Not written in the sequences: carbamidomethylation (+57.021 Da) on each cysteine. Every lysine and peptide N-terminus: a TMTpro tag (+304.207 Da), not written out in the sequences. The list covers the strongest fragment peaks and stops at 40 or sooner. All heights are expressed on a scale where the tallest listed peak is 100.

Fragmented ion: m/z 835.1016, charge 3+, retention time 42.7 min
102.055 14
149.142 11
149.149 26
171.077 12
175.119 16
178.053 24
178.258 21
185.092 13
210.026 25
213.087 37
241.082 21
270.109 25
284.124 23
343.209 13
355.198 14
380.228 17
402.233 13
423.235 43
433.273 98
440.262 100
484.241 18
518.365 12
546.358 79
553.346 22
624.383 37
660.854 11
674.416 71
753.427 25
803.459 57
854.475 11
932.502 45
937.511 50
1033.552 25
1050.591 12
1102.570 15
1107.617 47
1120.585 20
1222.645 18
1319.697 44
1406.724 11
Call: QLQEETSPDGIM[+15.9949]TEALPPAR (fairly high, 90%)
Calculated monoisotopic mass: 2502.2597 Da; Error: +9.3 ppm; Explained intensity: 80%; Bond coverage: 14 of 19; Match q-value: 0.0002; Protein: NADH dehydrogenase [ubiquinone] 1 beta subcomplex subunit 9 (Ndufb9, Q9CQJ8); Location: 139-158; Species: Mus musculus; Precursor neutral mass: 2502.283 Da
Marked peaks: y1 +R (175.119), y3 +PA (343.209), y4 +P (440.262), y5 +L (553.346), y6 +A (624.383), y7 +E (753.427), y8 +T (854.475), b1 +Q (433.273), b2 +L (546.358), b3 +Q (674.416), b4 +E (803.459), b5 +E (932.502), b6 +T (1033.552), b7 +S (1120.585), y4-NH3 (423.235), y9-CH4SO (937.511), y10-CH4SO (1050.591), y11-CH4SO (1107.617), y12-CH4SO (1222.645), y13-CH4SO (1319.697), y14-CH4SO (1406.724), b7-H2O (1102.570), a2 (518.365), int(SP) (185.092), int(PD) (213.087), int(PDG) (270.109), imm. E (102.055)

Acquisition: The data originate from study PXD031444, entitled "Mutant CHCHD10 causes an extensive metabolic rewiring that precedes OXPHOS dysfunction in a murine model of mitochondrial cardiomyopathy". Species: Mus musculus. Experimental condition: material: heart. Protein digestion was performed with trypsin. Acquisition: HCD on Orbitrap Fusion Lumos.